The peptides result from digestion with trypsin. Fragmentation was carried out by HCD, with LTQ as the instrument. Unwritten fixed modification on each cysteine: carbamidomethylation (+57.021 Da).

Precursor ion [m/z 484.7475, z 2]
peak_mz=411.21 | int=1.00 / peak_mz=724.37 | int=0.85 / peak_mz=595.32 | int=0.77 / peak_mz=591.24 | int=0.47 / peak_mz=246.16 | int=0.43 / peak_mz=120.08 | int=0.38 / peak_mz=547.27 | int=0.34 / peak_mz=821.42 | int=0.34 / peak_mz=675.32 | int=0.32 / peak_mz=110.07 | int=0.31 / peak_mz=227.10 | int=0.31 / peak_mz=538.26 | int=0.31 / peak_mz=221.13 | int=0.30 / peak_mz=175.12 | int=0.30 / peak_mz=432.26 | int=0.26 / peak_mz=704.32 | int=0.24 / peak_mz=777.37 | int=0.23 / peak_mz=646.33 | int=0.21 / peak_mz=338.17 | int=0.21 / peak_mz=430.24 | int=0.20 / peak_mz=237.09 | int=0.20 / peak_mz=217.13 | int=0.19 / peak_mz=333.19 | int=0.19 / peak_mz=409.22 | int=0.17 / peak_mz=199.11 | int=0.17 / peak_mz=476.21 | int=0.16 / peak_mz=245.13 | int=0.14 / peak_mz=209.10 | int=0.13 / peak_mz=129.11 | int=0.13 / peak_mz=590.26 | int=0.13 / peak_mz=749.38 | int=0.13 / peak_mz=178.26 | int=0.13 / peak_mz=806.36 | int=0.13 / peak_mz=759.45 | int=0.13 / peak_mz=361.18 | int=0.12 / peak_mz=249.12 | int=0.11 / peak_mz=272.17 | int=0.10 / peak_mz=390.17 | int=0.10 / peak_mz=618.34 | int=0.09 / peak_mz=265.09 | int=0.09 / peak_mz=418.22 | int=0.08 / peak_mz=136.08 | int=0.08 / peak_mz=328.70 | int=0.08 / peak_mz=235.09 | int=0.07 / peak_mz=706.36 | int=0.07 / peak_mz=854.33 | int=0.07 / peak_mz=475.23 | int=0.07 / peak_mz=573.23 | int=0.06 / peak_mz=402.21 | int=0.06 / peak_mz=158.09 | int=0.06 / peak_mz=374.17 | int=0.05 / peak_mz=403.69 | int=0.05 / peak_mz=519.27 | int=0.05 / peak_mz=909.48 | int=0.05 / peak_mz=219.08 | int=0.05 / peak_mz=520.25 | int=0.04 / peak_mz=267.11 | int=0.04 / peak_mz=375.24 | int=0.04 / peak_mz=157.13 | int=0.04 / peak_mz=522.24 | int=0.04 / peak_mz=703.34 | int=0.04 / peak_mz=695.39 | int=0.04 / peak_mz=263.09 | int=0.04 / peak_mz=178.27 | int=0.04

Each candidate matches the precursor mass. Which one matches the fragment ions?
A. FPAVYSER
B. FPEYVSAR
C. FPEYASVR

It's B: FPEYVSAR.

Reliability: firm
Ion assignments:
411.21: y7++
724.37: y6
595.32: y5
246.16: y2
120.08: immonium F
821.42: y7
227.10: PE internal
175.12: y1
432.26: y4
217.13: a2
333.19: y3
199.11: PE-CO internal
245.13: b2
390.17: PEY internal
136.08: immonium Y
706.36: y6-H2O
402.21: y7-H2O++
158.09: y1-NH3
374.17: b3
Probably mixed in: RGGFEVMHEFSR [z=3] - y3 409.22, b4 418.22, y4 538.26, b5 547.27, y5 675.32, b7 777.37, y6 806.36